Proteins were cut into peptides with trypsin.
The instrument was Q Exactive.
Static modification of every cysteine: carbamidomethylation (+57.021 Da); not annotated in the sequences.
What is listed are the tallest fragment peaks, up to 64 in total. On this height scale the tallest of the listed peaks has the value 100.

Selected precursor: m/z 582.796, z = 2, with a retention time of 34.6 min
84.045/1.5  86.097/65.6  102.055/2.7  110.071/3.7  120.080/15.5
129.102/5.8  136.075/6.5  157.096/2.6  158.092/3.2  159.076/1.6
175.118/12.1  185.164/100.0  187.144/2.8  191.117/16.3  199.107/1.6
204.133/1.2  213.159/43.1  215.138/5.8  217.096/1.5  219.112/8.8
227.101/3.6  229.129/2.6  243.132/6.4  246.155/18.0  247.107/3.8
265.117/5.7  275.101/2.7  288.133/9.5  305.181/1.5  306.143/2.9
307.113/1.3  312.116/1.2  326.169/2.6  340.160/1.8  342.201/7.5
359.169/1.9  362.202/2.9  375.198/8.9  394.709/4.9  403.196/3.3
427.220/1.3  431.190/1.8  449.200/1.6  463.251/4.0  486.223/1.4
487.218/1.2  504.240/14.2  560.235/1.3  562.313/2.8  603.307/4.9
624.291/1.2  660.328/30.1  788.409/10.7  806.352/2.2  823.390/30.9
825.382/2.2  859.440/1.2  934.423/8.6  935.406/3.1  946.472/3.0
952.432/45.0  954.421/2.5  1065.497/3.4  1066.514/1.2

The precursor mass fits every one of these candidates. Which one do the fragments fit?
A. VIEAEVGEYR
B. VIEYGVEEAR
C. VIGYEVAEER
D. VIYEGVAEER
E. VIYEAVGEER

Answer: B
The matched b and y ions number 5 for A, 10 for B, 5 for C, 6 for D and 4 for E.

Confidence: 99%
Annotation:
84.045	imm(E-H2O)
86.097	imm(L/I)
102.055	imm(E)
129.102	GV-CO internal
136.075	imm(Y)
157.096	GV internal
158.092	y1-NH3
175.118	y1
185.164	a2
213.159	b2
215.138	IE-CO internal
229.129	y2-NH3
243.132	IE internal
246.155	y2
342.201	b3
375.198	y3
403.196	y7-H2O(2+)
449.200	EYGV internal
486.223	y4-H2O
504.240	y4
603.307	y5
660.328	y6
823.390	y7
934.423	y8-H2O
935.406	y8-NH3
952.432	y8
Probable co-eluting peptide: AFSAPEVTGTGK, charge 2, m/z 582.80; its peaks: y2 204.133, b2 219.112, y3 305.181, b3 306.143, y4 362.202, y5 463.251, y6 562.313, y8 788.409